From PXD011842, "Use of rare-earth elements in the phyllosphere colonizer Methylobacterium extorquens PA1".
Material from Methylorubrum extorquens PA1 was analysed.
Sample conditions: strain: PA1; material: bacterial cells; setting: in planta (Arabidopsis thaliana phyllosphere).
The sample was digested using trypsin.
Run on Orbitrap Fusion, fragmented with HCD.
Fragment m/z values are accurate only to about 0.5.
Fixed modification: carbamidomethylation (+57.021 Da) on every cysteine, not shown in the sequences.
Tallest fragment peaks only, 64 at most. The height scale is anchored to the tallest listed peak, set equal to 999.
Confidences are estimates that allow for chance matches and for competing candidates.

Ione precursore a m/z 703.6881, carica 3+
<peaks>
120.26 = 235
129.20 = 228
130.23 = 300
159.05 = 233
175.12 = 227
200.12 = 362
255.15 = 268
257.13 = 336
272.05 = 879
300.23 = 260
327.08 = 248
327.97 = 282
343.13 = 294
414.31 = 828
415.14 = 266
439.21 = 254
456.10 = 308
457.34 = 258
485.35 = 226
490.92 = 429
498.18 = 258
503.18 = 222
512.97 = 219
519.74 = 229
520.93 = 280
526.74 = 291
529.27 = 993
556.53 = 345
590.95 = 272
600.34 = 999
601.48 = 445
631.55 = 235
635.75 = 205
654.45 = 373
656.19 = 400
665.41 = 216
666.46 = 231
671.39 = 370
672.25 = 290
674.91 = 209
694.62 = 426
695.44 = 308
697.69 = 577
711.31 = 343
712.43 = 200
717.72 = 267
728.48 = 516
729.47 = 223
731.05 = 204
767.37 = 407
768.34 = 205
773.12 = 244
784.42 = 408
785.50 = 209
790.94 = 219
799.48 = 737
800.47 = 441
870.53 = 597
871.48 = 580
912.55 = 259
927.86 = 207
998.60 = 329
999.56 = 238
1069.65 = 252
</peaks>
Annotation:
175.12  y1 +R
343.13  y3 +AP
529.27  y5 +DA
600.34  y6 +A
728.48  y7 +Q
799.48  y8 +A
870.53  y9 +A
998.60  y10 +Q
1069.65  y11 +A
300.23  b2 +WI
671.39  b5 +NEQ
912.55  b7 +IQ
520.93  b8²⁺ +Q
556.53  b9²⁺ +A
656.19  b11²⁺ +QA
790.94  b14²⁺ +AQA
414.31  y4 or b3
697.69  parent-H2O³⁺
601.48  y6 13C
729.47  y7 13C
800.47  y8 13C
999.56  y10 13C
Ranking: {"WINEQIQQAQAAQADAAPR": "almost certain, 99%"}
Elemental formula: C90H141N29O30 | Precursor error: +1.2 ppm | Intensity explained: 44% | Bonds covered: 12 of 18 | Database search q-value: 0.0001 | Protein match: GDP-mannose 3,5-epimerase (gme, A0A1S1P616) | Location: 311-329 | Organism: Methylorubrum extorquens